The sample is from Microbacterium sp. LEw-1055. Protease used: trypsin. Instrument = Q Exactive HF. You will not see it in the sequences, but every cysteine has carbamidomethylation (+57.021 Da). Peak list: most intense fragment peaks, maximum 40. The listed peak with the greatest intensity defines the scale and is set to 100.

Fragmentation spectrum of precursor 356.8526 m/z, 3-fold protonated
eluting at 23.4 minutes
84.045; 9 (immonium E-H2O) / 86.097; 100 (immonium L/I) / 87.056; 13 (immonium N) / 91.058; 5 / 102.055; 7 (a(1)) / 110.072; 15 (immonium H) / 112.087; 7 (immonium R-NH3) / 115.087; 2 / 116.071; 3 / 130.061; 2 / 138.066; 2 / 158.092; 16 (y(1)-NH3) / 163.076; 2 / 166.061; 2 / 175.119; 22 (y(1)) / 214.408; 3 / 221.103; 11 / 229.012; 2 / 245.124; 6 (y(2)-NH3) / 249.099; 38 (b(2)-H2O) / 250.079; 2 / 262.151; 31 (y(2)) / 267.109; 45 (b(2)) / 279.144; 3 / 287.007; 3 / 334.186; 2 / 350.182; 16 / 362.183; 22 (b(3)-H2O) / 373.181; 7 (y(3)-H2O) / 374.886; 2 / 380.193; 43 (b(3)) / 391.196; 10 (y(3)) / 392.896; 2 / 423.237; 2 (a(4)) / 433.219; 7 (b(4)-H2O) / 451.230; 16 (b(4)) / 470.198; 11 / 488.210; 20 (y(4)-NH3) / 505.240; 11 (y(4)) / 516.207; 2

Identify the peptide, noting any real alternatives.
EHLAINESR (firm, 99%)

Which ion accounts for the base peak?
m/z 86.097 is assigned as immonium L/I, that is, the immonium ion of leucine or isoleucine.

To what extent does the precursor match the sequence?
The deviation from the calculated m/z of 356.8526 is 0.0 ppm.

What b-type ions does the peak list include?
b2, b3 and b4.